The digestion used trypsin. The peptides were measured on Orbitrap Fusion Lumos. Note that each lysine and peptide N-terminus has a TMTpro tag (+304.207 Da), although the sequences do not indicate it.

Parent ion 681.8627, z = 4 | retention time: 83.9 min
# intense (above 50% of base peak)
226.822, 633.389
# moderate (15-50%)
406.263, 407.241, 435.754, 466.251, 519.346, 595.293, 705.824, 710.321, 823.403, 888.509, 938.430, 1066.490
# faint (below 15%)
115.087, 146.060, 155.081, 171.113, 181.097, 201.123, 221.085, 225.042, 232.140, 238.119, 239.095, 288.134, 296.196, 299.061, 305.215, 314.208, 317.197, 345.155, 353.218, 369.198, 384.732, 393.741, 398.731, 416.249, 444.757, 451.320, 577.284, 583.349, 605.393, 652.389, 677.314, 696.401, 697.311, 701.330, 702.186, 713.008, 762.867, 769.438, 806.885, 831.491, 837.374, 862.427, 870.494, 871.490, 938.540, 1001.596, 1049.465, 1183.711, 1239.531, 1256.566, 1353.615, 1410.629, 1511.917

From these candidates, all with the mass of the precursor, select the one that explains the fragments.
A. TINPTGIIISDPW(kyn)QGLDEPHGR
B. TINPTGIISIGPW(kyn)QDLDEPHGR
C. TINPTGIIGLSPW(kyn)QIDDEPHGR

B

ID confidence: probable
Ion assignments: GP internal 155.081 | GI internal 171.113 | IS internal 201.123 | y2 232.140 | PW(kyn) internal 288.134 | IIS-18 internal 296.196 | cleaved tag 305.215 | IIS internal 314.208 | GPW(kyn) internal 345.155 | y3 369.198 | b1 406.263 | y4 466.251 | b2 519.346 | y5-18 577.284 | y5 595.293 | a3 605.393 | b3 633.389 | y11^2 677.314 | y12-17^2 697.311 | y12^2 705.824 | y6 710.321 | y7 823.403 | b5 831.491 | y15^2 862.427 | b6-18 870.494 | b6-17 871.490 | b6 888.509 | y8 938.430 | b7 1001.596 | y9-17 1049.465 | y9 1066.490 | y10-17 1239.531 | y10 1256.566 | y11 1353.615 | y12 1410.629